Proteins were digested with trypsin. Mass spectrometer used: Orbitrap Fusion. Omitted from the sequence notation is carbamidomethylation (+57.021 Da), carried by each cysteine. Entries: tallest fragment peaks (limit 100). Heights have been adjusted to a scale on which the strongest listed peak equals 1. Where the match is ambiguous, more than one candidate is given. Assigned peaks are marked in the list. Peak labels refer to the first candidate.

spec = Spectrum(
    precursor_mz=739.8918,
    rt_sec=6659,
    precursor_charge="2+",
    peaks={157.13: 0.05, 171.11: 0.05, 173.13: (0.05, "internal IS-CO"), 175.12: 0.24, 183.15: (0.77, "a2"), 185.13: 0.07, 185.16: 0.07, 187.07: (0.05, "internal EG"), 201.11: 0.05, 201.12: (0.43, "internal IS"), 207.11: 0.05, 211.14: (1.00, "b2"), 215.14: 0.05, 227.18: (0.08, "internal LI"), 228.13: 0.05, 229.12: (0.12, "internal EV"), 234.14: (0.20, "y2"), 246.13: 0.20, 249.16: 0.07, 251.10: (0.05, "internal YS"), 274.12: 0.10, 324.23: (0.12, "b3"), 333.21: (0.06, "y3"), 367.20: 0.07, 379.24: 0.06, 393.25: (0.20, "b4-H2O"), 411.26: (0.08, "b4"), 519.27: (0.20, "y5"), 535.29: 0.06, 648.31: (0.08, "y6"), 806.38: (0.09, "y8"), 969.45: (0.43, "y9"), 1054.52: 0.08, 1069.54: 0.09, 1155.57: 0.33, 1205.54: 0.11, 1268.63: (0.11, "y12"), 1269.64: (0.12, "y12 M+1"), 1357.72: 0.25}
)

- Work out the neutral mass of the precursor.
  The neutral mass is 1477.769 Da, from (m/z − 1.00728) × 2.

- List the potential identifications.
  PLISVYSAEGEVSK
Probability: 99%